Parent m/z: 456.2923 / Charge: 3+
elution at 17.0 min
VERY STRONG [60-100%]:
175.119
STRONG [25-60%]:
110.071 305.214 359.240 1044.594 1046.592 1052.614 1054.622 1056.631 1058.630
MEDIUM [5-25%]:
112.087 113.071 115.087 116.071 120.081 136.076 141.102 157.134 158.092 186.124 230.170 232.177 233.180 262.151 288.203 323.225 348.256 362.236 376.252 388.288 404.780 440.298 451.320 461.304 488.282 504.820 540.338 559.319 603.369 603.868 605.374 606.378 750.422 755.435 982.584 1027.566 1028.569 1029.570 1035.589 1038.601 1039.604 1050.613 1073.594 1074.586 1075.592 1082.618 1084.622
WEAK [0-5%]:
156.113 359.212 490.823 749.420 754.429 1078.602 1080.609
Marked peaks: 175.119 (y(1)), 288.203 (y(2)), 359.240 (y(3)), 488.282 (y(4)), 559.319 (y(5)), 376.252 (b(1)), 404.780 (b(2)++), 440.298 (b(3)++), 504.820 (b(4)++), 540.338 (b(5)++), 158.092 (y(1)-NH3), 348.256 (a(1)), 112.087 (Imm-R-NH3), 305.214 (intact tag)
Ranking:
* [+304.2071]-AK[+304.2071]AEAIR - high
Modified residues: a TMTpro tag on the N-terminus and a TMTpro tag on K2
Mass error: -2.8 ppm
Cleavages seen: 6 of 6
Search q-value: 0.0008
Organism: Homo sapiens

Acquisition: Sample organism: Homo sapiens. The sample: strain: LNCaP; material: nuclear lysate. Proteolysis was carried out with trypsin. How were the spectra acquired? On Orbitrap Exploris 480, using HCD.